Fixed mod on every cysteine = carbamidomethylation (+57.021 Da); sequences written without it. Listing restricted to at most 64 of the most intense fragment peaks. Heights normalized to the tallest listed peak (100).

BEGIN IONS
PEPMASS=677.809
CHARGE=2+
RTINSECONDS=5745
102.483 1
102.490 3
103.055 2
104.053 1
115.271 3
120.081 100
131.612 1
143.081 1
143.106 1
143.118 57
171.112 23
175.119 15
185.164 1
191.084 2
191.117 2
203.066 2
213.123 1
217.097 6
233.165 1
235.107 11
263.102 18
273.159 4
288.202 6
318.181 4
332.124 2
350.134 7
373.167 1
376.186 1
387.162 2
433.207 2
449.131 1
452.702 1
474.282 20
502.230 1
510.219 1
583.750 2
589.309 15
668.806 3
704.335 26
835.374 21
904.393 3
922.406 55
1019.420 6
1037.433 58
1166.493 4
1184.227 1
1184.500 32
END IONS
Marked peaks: 175.119 y1, 288.202 y2, 474.282 y3, 589.309 y4, 704.335 y5, 835.374 y6, 922.406 y7, 1037.433 y8, 1184.500 y9, 171.112 b2, 318.181 b3, 433.207 b4, 904.393 y7-H2O, 452.702 y7-H2O^2, 1019.420 y8-H2O, 510.219 y8-H2O^2, 1166.493 y9-H2O, 583.750 y9-H2O^2, 502.230 b5-H2O, 143.118 a2, 668.806 precursor-H2O^2, 203.066 int DS, 235.107 int FD-CO, 263.102 int FD, 332.124 int FDS-H2O, 350.134 int FDS, 376.186 int LFD, 449.131 int DSMD, 104.053 immonium M, 120.081 immonium F
Candidate: GLFDSMDDWLR [confident, 99%]
Calculated monoisotopic mass: 1353.6023 Da; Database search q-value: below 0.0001; Organism: Marchantia polymorpha; Neutral mass: 1353.603 Da; Order taken from the database: G1-L2

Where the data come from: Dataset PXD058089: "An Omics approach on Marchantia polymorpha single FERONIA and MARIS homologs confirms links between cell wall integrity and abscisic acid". This sample is of Marchantia polymorpha origin. Experimental condition: run type: fraction series; material: thallus with rhizoids; pooled conditions: Tak-1, Tak-2, Mpfer-1, Mpmri-1; extract: strong cation exchange fractionation; fraction: SCX fraction 8. The protein sample was treated with trypsin for digestion. Acquisition: HCD on Q Exactive Plus.